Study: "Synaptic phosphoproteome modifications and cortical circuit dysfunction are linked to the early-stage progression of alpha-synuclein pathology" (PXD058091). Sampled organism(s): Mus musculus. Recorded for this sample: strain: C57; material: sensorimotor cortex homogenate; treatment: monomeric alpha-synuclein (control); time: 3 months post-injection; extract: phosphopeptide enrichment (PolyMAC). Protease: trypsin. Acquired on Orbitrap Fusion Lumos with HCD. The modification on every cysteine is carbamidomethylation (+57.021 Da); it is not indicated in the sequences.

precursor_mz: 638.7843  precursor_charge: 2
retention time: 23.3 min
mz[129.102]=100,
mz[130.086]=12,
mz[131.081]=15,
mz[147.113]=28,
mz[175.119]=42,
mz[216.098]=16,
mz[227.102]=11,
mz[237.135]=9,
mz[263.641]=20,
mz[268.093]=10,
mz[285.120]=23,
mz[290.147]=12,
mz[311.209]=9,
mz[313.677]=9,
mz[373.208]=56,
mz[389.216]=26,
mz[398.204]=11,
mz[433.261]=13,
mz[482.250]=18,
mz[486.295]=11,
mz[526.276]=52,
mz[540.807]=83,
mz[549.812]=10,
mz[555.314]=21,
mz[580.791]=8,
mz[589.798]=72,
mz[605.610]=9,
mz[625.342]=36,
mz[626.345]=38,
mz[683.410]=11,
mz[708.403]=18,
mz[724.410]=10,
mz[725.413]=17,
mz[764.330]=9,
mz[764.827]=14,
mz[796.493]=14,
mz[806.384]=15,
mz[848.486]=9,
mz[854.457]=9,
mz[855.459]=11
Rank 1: SQS(+79.97)LKS(+79.97)IPEK
Chance of being right: 0.99
Modified residues: phosphorylation on S3 and phosphorylation on S6
Molecular formula: C48H87N13O23P2
Calculated mass: 1275.5513 Da
Mass error: +2.1 ppm
Intensity explained: 45%
Cleavages seen: 4 of 9
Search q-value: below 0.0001
From protein: Volume-regulated anion channel subunit LRRC8C (Lrrc8c, Q8R502)
Location: 210-219
Neutral mass: 1275.554 Da
Identified fragments:
mz,ion
129.102,y1-H2O
130.086,y1-NH3
147.113,y1
216.098,b2
285.120,b3-H3PO4
373.208,y3
398.204,b4-H3PO4
482.250,y8-H3PO4^2
486.295,y4
555.314,y5-H3PO4
589.798,p-H3PO4^2
683.410,y6-H3PO4
796.493,y7-H3PO4
806.384,b7-H3PO4